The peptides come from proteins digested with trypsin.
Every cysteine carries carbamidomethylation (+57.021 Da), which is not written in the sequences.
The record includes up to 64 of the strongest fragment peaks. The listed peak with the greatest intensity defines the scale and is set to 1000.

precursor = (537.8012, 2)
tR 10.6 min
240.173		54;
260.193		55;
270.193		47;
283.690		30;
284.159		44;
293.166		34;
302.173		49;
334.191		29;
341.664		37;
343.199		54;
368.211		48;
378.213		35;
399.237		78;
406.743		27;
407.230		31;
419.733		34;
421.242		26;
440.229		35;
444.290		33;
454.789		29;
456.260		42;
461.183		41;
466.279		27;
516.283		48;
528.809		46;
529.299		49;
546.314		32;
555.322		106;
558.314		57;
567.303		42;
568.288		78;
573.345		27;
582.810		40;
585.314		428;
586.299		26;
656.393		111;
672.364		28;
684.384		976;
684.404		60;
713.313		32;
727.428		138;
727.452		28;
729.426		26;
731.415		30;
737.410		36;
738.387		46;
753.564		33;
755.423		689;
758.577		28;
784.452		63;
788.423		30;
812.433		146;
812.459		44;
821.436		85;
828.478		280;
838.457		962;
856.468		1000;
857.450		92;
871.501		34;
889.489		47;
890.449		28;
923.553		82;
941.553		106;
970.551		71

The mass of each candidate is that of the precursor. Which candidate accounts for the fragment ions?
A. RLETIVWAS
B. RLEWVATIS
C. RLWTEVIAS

B fits best. Matches among the b and y ions: 2 for A, 8 for B and 1 for C.

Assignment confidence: 0.98
Fragment ions: b(2) (270.193) | b(4)-H2O^2+ (284.159) | b(4)^2+ (293.166) | y(3)-H2O (302.173) | b(6)^2+ (378.213) | b(3) (399.237) | b(7)-H2O^2+ (419.733) | b(4)-H2O (567.303) | b(4)-NH3 (568.288) | b(4) (585.314) | a(5) (656.393) | b(5) (684.384) | a(6) (727.428) | b(6)-H2O (737.410) | b(6)-NH3 (738.387) | b(6) (755.423) | a(7) (828.478) | b(7)-H2O (838.457) | b(7) (856.468)